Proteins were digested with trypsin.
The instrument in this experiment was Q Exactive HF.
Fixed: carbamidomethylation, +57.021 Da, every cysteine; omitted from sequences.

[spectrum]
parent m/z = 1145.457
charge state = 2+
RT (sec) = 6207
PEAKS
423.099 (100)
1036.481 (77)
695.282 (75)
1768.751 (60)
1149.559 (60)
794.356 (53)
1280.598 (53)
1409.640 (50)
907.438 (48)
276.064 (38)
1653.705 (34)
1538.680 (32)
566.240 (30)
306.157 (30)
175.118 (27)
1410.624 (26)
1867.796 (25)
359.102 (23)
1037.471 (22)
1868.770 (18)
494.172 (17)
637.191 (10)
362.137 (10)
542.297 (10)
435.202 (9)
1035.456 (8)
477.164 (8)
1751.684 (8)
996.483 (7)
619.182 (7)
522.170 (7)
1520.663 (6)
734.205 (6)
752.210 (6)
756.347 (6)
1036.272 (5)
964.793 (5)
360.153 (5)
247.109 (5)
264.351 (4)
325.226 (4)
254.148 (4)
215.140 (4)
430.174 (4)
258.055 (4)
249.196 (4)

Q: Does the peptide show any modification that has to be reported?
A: Yes, namely oxidation on M3.

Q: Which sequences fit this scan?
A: CDM[+15.9949]VDDEEMLELVEMEMR
Match confidence: confident

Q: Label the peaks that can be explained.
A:
* 423.099 = b3
* 1036.481 = y8
* 695.282 = y5
* 1768.751 = y14
* 1149.559 = y9
* 794.356 = y6
* 1280.598 = y10
* 1409.640 = y11
* 907.438 = y7
* 276.064 = b2
* 1653.705 = y13
* 1538.680 = y12
* 566.240 = y4
* 306.157 = y2
* 175.118 = y1
* 1867.796 = y15
* 359.102 = b3-CH4SO
* 494.172 = a4
* 637.191 = b5
* 362.137 = DM[+15.9949]V internal
* 435.202 = y3
* 477.164 = DM[+15.9949]VD internal
* 1751.684 = y14-NH3
* 619.182 = b5-H2O
* 522.170 = b4
* 1520.663 = y12-H2O
* 734.205 = b6-H2O
* 752.210 = b6
* 247.109 = M[+15.9949]V internal
* 258.055 = b2-H2O

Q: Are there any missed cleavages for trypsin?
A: No, none.